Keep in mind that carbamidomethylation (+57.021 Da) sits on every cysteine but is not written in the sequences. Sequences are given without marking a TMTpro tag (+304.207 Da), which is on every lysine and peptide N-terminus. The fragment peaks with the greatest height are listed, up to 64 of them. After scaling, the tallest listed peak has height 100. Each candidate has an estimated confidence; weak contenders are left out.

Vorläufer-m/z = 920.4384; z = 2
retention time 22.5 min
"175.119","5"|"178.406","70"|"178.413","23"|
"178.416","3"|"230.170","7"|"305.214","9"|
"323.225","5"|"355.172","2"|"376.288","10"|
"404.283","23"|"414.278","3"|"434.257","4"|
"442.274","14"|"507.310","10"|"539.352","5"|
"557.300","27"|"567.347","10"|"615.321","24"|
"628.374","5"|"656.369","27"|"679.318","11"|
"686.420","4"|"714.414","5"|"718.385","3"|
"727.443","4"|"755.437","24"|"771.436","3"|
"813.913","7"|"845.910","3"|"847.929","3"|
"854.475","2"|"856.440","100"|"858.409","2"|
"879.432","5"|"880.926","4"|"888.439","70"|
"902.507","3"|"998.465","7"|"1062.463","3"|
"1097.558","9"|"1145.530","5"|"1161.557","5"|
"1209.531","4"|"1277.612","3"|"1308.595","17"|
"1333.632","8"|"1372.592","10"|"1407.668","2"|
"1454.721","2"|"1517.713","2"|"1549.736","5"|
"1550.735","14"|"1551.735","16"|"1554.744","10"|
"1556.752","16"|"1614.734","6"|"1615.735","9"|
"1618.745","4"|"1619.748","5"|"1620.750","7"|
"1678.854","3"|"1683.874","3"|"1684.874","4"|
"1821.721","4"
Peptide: VYFGM(+15.99)QDGSVNM(+15.99)R, probable, 90%
Calculated mass: 1838.8616 Da
Mass error: +0.4 ppm
Intensity explained: 30%
Bonds covered: 6 of 12
Protein match: Ribose-5-phosphate isomerase (RPIA, P49247)
Protein positions: 294-306
Labelled peaks:
175.119 y1
305.214 cleaved tag
376.288 a1
404.283 b1
539.352 a2
567.347 b2
615.321 y6-CH4SO
679.318 y6
686.420 a3
714.414 b3
771.436 b4
854.475 b5-CH4SO
858.409 y8-CH4SO
888.439 precursor-CH4SO++
1062.463 y10-CH4SO
1097.558 b7-CH4SO
1161.557 b7
1209.531 y11-CH4SO
1372.592 y12-CH4SO
1454.721 b11-CH4SO

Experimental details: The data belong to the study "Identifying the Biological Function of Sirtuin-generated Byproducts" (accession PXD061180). The sample comes from Homo sapiens. Conditions of this sample: strain: HCT116; material: cell lysate; extract: soluble fraction after 48-58 °C heat gradient; multiplexed treatments: water control, O-acetyl-ADP-ribose, ADP-ribose, nicotinamide, NAD, AMP (1 mM each). Digestion was done with trypsin. Spectra from Orbitrap Fusion Lumos, fragmentation method HCD.